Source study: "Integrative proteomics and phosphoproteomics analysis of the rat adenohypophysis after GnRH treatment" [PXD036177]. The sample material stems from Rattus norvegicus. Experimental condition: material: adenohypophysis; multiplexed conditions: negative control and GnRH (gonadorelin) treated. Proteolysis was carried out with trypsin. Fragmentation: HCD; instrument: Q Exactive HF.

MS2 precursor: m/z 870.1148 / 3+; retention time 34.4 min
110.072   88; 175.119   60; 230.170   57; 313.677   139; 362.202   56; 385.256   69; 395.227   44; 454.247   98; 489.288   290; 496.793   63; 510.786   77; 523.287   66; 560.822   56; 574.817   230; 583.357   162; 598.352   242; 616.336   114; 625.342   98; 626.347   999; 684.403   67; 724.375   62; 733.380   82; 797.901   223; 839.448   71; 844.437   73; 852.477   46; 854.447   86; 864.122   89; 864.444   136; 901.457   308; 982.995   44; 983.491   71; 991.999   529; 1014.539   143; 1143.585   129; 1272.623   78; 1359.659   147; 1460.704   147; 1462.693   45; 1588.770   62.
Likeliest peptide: [TMT6plex]-STAHPPSLQTSEELGC[Carbamidomethyl]TPTPLR
ID confidence: 99%
Elemental formula: C108[13C]4H183N30[15N]O38S | Theoretical neutral mass: 2607.3166 Da | Error: +2.3 ppm | Matched intensity: 93% | Backbone bonds with an ion: 16 of 21 | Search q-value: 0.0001 | Source protein: HBS1-like protein (Hbs1l, Q6AXM7) | Species: Rattus norvegicus | Measured neutral mass: 2607.323 Da | Order not fixed by the main ion series: S1-A3, P6-S7, P18-T19, P20-L21
Explained peaks: b4 at 626.347, y18²⁺ at 991.999, y8 at 901.457, b3 at 489.288, a4 at 598.352, b9²⁺ at 574.817, b13²⁺ at 797.901, y5 at 583.357, y12 at 1359.659, y13 at 1460.704, y9 at 1014.539, b4²⁺ at 313.677, precursor-NH3³⁺ at 864.444, y10 at 1143.585, b10-H2O²⁺ at 616.336, b7²⁺ at 454.247, b10²⁺ at 625.342, imm(H) at 110.072, b14²⁺ at 854.447, b12²⁺ at 733.380, y11 at 1272.623, b8²⁺ at 510.786, y7 at 844.437, y18-NH3²⁺ at 983.491, y3 at 385.256, y6 at 684.403, int. PPSLQ at 523.287, b12-H2O²⁺ at 724.375, y14 at 1588.770, y1 at 175.119, cleaved tag at 230.170, b5²⁺ at 362.202, y18-H2O²⁺ at 982.995, int. PPSL at 395.227